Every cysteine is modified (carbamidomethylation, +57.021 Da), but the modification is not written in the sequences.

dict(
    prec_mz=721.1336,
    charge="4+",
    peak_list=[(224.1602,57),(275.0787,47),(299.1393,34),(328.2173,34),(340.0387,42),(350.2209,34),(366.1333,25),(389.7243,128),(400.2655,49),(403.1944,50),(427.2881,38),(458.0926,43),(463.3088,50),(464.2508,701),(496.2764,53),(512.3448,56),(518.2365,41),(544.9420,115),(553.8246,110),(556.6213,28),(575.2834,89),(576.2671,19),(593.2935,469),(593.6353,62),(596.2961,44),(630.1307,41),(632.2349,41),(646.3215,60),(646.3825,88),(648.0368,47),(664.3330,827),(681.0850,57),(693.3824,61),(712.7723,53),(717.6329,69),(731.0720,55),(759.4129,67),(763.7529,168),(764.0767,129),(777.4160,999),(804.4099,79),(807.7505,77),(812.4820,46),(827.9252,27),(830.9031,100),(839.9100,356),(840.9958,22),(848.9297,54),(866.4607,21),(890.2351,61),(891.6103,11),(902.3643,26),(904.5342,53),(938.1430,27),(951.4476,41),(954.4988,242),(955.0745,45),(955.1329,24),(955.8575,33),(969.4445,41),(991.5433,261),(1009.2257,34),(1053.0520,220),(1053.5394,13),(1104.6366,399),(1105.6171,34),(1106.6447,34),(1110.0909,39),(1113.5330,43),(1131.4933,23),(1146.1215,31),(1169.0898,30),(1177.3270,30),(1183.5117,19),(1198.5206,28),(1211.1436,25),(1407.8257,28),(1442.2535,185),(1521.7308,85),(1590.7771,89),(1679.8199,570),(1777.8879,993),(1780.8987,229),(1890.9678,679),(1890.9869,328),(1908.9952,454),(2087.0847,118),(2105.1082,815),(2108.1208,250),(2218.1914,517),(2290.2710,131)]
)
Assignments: 777.4160 -> y7, 1777.8879 -> b17, 664.3330 -> y6, 2105.1082 -> b19, 464.2508 -> y4, 1890.9678 -> b18, 2218.1914 -> b20, 593.2935 -> y5, 1104.6366 -> y9, 839.9100 -> b16++, 991.5433 -> y8, 1053.0520 -> b19++, 763.7529 -> b21+++, 2087.0847 -> b19-H2O, 830.9031 -> b16-H2O++, 1590.7771 -> b15-NH3, 575.2834 -> y5-H2O, 804.4099 -> b15++, 759.4129 -> y7-H2O, 646.3215 -> y6-H2O, 512.3448 -> internal-LK[hydroxyisobutyryl]LA, 496.2764 -> y8++, 463.3088 -> b4, 350.2209 -> b3, 366.1333 -> internal-YSD, 576.2671 -> y5-NH3
ID: VIHLSNLPHSGYSDSAVLK[hydroxyisobutyryl]LAEPYGK 0.40
Precursor neutral mass: 2880.505 Da

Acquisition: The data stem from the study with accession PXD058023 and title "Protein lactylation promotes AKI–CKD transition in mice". Origin (species): Mus musculus. The protease used was trypsin. Analysis was carried out on timsTOF Pro. Fragment m/z values are singly charged equivalents where a charge could be assigned, and as recorded otherwise.